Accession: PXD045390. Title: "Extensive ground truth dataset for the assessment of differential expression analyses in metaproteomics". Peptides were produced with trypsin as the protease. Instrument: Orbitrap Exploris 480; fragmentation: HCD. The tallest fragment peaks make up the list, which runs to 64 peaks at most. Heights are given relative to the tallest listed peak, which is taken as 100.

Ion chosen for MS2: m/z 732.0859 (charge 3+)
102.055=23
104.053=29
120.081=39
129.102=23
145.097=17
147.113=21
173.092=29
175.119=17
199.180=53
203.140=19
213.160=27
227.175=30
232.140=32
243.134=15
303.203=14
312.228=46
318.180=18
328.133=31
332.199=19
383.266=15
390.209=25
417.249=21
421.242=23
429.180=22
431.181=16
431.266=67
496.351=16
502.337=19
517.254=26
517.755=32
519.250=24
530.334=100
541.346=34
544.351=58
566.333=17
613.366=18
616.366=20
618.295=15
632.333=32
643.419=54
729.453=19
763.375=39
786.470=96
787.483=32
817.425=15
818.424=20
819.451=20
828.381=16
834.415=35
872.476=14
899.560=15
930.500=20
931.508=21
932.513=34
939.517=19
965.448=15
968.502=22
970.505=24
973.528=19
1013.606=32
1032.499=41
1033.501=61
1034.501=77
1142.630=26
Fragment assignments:
147.113 y1
303.203 y3
616.366 y6
729.453 y7
786.470 y8
899.560 y9
1013.606 y10
1142.630 y11
227.175 b2
939.517 b10
129.102 y1-H2O
932.513 y19-NH3²⁺
199.180 a2
102.055 imm E
Proposed peptides:
#1 LISAVGVQGNIENLGLEALGVK (0.90)
Molecular formula: C97H168N26O31
Calculated monoisotopic mass: 2193.2369 Da
Matched intensity: 23%
Neutral mass: 2193.236 Da